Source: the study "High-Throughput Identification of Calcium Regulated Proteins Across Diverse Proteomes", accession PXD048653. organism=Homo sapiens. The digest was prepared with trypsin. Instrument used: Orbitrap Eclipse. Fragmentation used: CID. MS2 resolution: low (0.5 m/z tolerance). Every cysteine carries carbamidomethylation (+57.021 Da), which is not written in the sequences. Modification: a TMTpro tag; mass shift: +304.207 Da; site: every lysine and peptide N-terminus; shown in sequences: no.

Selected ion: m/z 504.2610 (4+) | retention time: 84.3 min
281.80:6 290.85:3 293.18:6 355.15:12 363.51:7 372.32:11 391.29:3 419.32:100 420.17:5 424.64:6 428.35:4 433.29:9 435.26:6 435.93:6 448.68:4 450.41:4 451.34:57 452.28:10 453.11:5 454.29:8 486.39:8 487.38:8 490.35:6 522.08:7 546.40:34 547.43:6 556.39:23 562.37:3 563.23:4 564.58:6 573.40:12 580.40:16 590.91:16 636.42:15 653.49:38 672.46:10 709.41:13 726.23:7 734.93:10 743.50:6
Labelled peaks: 372.32 y3++, 433.29 b2, 435.26 b5++, 451.34 y1, 452.28 y1 M+1, 546.40 b3, 556.39 b7++, 562.37 y2-H2O, 573.40 y6++, 580.40 y2, 636.42 b8++, 653.49 y7++, 709.41 b4, 734.93 y8++, 743.50 y3
Top candidate: GALYCELCYEK
Match confidence: 0.99
Could also be: nothing close
PTMs: only the fixed ones; Elemental formula: C77[13C]14H142N16[15N]4O26S2; Explained intensity: 51%; Bonds covered: 8 of 10; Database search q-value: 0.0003; From protein: PDZ and LIM domain protein 5 (PDLIM5, Q96HC4); Taxon: Homo sapiens